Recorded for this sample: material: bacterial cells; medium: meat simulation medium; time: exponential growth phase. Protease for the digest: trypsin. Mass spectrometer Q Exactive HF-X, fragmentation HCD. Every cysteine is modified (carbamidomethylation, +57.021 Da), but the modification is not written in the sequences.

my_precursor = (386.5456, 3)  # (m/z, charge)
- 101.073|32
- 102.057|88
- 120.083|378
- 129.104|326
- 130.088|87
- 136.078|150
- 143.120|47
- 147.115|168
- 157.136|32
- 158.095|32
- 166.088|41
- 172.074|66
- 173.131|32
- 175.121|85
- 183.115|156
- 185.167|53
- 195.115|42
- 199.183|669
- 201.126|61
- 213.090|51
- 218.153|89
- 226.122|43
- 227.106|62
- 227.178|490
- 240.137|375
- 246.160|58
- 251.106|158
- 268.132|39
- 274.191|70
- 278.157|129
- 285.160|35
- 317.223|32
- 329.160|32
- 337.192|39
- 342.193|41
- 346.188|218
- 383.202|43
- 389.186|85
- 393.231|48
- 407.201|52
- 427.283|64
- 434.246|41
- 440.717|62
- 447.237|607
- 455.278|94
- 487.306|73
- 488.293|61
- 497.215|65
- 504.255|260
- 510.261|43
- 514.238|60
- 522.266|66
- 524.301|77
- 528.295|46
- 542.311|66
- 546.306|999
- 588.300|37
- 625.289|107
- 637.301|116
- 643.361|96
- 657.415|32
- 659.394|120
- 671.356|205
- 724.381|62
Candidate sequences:
1. ASKFPLQ(-17.03)GNGR [0.35]
2. none of these [0.65]
Marked peaks: [(175.121, "y1 +R"), (346.188, "y3 +NG"), (514.238, "y5 +Q(-17.03)G"), (724.381, "y7 +PL"), (434.246, "b4"), (158.095, "y1-NH3"), (329.160, "y3-NH3"), (497.215, "y5-NH3"), (120.083, "imm F")]